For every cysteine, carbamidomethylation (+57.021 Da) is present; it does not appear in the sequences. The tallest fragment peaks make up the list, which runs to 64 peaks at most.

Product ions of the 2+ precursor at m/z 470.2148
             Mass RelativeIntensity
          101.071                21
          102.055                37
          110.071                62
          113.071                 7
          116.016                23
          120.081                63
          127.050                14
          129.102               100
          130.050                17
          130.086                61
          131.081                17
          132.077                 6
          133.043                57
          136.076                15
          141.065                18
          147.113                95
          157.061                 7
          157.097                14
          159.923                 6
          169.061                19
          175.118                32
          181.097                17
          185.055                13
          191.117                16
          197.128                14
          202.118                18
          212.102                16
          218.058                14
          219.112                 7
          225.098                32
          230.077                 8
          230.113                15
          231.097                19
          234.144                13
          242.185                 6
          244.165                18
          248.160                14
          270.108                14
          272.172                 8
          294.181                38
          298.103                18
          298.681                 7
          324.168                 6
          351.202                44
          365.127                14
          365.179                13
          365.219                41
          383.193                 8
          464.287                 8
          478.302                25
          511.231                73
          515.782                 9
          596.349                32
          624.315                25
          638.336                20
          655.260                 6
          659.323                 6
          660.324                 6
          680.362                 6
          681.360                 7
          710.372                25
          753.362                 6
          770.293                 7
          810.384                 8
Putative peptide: EGEICGFK (prob. 99%)
Chemical formula: C40H62N10O14S; Monoisotopic mass: 938.4168 Da; Share of listed intensity explained: 47%; Backbone bonds with an ion: 7 of 7; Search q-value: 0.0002; From protein: Calsyntenin-1 (CLSTN1, O94985); Residues: 81-88; Order not shown by the fragments: none
Interpreted peaks: {"a1": 102.055, "imm(F)": 120.081, "y1-H2O": 129.102, "y1-NH3": 130.086, "imm(C(cam))": 133.043, "y1": 147.113, "b2-H2O": 169.061, "y2": 294.181, "b3-H2O": 298.103, "y3": 351.202, "int. CGF": 365.127, "y4": 511.231, "y5": 624.315, "y6": 753.362, "y7": 810.384}

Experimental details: Taxonomy: Homo sapiens. The sample: material: cerebrospinal fluid. Digestion of the proteins employed trypsin. Instrument of acquisition: Q Exactive. Processing: isotope clusters collapsed and converted to charge 1; other peaks left as measured.